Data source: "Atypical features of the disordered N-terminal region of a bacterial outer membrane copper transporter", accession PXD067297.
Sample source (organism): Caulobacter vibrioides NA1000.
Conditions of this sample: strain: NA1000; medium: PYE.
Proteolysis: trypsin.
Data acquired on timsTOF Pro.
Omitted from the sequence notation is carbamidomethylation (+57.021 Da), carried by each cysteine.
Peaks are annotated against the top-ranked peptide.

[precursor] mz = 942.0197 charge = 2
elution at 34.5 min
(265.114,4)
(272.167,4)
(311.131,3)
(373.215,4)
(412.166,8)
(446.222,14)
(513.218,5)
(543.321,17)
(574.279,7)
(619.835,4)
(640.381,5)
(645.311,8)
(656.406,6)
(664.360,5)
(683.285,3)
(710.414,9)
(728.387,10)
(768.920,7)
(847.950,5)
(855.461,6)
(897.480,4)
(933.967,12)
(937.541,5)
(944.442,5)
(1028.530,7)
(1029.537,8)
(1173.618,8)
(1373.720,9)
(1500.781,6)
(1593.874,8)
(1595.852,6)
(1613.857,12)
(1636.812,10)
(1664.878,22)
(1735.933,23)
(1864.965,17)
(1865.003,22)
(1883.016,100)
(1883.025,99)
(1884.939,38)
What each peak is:
m/z 272.167: y2
m/z 373.215: y3
m/z 543.321: y5
m/z 656.406: y6
m/z 710.414: b7
m/z 847.950: y17-H2O++
m/z 1173.618: y12
m/z 1500.781: y15
m/z 1593.874: b17-H2O
m/z 1595.852: y16-H2O
m/z 1613.857: y16
m/z 1883.025: precursor
Leading candidate: VAVLQQASTGGQSLGLTPR - strong
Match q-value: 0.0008; Protein match: Uncharacterized protein (CCNA_00519, A0A0H3C615); Location: 213-231; Neutral mass: 1882.025 Da; Residues the ladder does not order: V1-V3, Q5-A7, S8-S13, G15-L16, P18-R19